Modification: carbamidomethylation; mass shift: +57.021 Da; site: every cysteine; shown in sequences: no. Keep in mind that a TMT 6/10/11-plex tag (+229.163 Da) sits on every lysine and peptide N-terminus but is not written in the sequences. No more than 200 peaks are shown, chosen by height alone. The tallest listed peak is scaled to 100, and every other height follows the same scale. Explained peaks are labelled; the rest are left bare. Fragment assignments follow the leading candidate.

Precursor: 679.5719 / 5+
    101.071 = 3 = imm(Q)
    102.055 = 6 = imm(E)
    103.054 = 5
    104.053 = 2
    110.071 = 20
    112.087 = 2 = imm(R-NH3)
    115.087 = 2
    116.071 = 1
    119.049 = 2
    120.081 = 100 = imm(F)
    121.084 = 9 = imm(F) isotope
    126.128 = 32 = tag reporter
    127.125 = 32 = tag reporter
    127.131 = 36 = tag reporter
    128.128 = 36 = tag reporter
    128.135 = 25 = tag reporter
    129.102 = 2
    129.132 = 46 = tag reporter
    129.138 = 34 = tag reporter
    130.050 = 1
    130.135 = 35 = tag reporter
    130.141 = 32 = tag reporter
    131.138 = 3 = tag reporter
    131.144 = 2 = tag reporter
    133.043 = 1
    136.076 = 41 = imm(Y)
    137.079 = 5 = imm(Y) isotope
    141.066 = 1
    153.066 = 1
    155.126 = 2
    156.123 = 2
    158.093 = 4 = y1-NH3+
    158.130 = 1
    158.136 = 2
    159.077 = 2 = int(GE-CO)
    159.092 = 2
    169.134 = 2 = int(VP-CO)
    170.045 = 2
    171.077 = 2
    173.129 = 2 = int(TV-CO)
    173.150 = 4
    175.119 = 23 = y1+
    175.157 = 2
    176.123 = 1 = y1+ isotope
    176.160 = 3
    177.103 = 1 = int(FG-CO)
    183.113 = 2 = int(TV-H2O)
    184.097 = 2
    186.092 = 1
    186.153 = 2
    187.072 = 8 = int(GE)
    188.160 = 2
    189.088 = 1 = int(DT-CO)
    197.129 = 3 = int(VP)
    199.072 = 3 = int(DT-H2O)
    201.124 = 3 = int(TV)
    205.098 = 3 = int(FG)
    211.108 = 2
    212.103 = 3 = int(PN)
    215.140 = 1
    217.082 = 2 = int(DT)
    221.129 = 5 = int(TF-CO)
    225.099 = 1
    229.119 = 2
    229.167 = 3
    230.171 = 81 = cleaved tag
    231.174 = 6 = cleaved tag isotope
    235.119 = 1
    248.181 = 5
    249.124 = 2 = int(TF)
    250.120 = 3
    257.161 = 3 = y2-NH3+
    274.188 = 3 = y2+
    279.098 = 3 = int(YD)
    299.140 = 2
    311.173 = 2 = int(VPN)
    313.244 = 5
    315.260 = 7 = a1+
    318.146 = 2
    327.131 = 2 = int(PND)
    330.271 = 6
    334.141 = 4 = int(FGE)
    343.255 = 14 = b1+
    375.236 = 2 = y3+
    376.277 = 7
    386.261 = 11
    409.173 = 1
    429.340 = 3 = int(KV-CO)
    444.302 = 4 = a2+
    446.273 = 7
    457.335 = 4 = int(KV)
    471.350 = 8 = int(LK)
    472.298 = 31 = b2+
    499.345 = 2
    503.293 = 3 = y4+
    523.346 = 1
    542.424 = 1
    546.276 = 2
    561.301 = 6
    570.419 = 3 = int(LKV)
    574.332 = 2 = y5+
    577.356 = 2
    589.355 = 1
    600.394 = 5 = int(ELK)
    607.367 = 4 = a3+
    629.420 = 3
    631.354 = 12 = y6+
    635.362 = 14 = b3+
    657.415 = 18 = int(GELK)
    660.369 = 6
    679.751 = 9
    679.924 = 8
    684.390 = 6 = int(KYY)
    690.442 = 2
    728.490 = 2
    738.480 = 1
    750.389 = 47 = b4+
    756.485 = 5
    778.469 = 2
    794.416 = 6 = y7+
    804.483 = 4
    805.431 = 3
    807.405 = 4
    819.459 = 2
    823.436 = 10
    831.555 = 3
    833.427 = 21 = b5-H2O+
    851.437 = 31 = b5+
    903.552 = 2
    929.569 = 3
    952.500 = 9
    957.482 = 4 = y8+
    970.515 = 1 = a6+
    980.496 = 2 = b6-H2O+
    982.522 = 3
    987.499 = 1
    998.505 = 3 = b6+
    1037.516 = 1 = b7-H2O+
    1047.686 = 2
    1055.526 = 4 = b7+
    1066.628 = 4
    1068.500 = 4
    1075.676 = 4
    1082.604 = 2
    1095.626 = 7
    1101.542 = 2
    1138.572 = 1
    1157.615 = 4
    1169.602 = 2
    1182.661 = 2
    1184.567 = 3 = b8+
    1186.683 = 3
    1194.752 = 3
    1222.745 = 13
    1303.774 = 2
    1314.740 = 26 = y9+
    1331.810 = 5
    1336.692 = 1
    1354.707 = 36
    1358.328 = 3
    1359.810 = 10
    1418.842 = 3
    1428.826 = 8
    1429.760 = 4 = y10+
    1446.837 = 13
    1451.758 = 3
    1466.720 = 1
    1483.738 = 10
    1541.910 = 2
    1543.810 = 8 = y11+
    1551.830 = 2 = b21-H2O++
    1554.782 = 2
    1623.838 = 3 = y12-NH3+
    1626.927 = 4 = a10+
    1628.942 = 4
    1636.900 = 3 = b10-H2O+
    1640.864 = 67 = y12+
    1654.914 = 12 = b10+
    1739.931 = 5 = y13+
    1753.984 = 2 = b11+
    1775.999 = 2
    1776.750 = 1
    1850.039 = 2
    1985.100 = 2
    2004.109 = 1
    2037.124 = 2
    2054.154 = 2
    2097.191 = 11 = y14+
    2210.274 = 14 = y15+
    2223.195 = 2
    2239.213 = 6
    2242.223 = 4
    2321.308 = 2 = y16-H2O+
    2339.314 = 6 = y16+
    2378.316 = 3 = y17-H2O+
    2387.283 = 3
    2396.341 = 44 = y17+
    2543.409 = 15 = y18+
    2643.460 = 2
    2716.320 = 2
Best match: IEYDTFGELKVPNDKYYGAQTVR
Reliability: 0.99
Lower-ranked matches: -
Modifications: only the fixed ones; Calculated mass: 3392.8225 Da; Error: +0.2 ppm; Bond coverage: 22 of 22; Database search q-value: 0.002; Species: Homo sapiens; Measured neutral mass: 3392.823 Da

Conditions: Sample: Homo sapiens. Proteins were proteolysed with trypsin. The peptides were measured on Q Exactive HF-X. Multiply charged fragments may be listed at their singly charged m/z, since the data were charge-deconvoluted.